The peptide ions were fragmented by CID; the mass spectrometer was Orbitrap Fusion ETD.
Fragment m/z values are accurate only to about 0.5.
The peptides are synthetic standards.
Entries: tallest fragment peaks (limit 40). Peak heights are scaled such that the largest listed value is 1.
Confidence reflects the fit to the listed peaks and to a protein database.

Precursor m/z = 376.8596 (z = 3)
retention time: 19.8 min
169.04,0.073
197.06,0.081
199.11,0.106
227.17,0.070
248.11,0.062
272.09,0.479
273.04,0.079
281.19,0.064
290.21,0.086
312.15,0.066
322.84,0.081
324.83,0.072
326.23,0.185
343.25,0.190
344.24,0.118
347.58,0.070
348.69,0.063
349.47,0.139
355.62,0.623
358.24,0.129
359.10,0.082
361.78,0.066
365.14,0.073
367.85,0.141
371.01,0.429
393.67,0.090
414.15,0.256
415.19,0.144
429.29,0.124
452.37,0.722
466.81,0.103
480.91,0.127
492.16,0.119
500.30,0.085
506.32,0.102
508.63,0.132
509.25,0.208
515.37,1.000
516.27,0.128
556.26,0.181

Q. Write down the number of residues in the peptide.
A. 10 residues in total.

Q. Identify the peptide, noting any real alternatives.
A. VPHFSM[+15.9949]AAPR - 0.99

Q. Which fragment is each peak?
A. 169.04 = a(2), 197.06 = b(2), 272.09 = y(2), 281.19 = y(5)²⁺, 324.83 = y(6)²⁺, 343.25 = y(3), 358.24 = b(6)²⁺, 371.01 = precursor-H2O³⁺, 393.67 = b(7)²⁺, 414.15 = y(4), 429.29 = b(8)²⁺, 466.81 = y(8)²⁺, 515.37 = y(9)²⁺